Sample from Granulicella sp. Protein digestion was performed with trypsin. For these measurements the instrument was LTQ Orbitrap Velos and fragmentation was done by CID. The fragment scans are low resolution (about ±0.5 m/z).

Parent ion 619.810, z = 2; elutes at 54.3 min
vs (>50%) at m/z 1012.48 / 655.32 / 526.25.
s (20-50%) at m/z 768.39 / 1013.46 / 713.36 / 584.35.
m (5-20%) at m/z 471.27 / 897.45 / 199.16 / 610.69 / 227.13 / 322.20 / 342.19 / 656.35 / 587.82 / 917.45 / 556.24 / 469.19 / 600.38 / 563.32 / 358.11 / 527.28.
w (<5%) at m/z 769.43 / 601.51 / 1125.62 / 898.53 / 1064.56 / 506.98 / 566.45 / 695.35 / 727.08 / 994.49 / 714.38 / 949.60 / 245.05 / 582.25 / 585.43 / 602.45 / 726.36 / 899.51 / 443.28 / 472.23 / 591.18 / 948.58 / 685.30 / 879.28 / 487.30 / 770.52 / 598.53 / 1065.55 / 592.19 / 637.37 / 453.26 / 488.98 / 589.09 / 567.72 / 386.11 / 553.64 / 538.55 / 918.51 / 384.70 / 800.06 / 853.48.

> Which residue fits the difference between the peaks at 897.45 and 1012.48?
Measured gap 115.03 versus residue mass 115.03: a match to aspartate (D).

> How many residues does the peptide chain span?
It contains 10 residues.

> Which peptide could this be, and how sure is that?
* IIDELEGM(ox)FR (99%)

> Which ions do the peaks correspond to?
1012.48 [y_8+], 655.32 [y_5+], 526.25 [y_4+], 768.39 [y_6+], 1013.46 [y_8+ isotope], 713.36 [b_6+], 584.35 [b_5+], 471.27 [b_4+], 897.45 [y_7+], 199.16 [a_2+], 610.69 [precursor-H2O++], 227.13 [b_2+], 322.20 [y_2+], 342.19 [b_3+], 656.35 [y_5+ isotope], 917.45 [b_8+], 469.19 [y_3+], 563.32 [y_9++], 527.28 [y_4+ isotope], 769.43 [y_6+ isotope], 1125.62 [y_9+], 898.53 [y_7+ isotope], 1064.56 [b_9+], 566.45 [b_5-H2O+], 695.35 [b_6-H2O+], 994.49 [y_8-H2O+], 714.38 [b_6+ isotope], 585.43 [b_5+ isotope], 443.28 [a_4+], 472.23 [b_4+ isotope], 1065.55 [b_9+ isotope], 453.26 [b_4-H2O+], 918.51 [b_8+ isotope]

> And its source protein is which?
Pyruvate dehydrogenase E1 component (GRAN_2871, A0A4V1L5J8, Granulicella sibirica), residues 295 to 304.